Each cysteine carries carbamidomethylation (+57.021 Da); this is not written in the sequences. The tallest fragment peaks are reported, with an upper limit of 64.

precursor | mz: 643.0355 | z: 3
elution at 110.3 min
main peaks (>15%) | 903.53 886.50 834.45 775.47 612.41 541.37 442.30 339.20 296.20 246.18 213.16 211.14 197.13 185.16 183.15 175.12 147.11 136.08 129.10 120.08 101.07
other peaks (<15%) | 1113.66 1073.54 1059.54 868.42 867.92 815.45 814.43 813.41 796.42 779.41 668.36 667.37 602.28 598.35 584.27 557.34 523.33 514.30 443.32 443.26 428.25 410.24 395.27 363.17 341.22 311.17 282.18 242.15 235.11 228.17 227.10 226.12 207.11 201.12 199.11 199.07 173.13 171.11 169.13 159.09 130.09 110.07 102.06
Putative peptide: VLQSLGSEPIQYAVPVVK
How sure: 99%
Could also be: none in contention
Mods: none
Bond coverage: 13 of 17
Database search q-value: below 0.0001
Ion assignments: 101.07: immonium Q, 102.06: immonium E, 129.10: y1-H2O, 130.09: y1-NH3, 136.08: immonium Y, 147.11: y1, 169.13: int(VP-CO), 171.11: int(LG), 173.13: y3 2+, 183.15: int(PI-CO), 185.16: a2, 197.13: int(VP), 199.11: int(EP-CO), 201.12: int(SL), 207.11: int(YA-CO), 211.14: int(PI), 213.16: b2, 227.10: int(EP), 228.17: y2-H2O, 235.11: int(YA), 242.15: int(LQ), 246.18: y2, 296.20: int(VPV), 339.20: int(PIQ), 341.22: b3, 363.17: int(QYA), 395.27: int(VPVV), 410.24: b4-H2O, 428.25: b4, 442.30: y4, 523.33: b5-H2O, 541.37: y5, 557.34: y10 2+, 598.35: b6, 612.41: y6, 667.37: b7-H2O, 668.36: b7-NH3, 775.47: y7, 796.42: b8-H2O, 814.43: b8, 886.50: y8-NH3, 903.53: y8, 1113.66: y10

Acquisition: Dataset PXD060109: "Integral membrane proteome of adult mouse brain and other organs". Sample species: Mus musculus. The sample: genotype: wild type; material: spleen; extract: integral membrane fraction (carbonate-extracted); time: adult. Protease used: trypsin.